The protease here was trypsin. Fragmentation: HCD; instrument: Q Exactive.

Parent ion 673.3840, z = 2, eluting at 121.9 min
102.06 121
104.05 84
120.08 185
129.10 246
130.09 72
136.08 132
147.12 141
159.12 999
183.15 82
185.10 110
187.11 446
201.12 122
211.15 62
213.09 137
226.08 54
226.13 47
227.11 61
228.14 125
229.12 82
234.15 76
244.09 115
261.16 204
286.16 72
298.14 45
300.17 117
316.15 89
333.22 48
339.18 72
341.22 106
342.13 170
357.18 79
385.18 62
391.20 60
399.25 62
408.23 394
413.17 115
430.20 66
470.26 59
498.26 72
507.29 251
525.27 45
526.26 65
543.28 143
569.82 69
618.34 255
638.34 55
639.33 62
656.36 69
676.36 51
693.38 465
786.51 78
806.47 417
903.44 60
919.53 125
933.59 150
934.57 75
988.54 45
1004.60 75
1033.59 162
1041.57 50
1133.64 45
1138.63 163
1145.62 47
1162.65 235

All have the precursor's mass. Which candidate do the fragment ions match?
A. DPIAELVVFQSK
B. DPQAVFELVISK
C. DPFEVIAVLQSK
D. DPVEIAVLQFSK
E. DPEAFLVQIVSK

DPEAFLVQIVSK, listed as E. Matched b and y ions by option: 6 for A, 5 for B, 4 for C, 4 for D and 10 for E.

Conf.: 99%
Ion assignments: 102.06 = Imm-E; 120.08 = Imm-F; 129.10 = y1-H2O+; 130.09 = y1-NH3+; 147.12 = y1+; 185.10 = a2+; 213.09 = b2+; 234.15 = y2+; 333.22 = y3+; 342.13 = b3+; 385.18 = a4+; 413.17 = b4+; 786.51 = y7+; 933.59 = y8+; 1004.60 = y9+; 1133.64 = y10+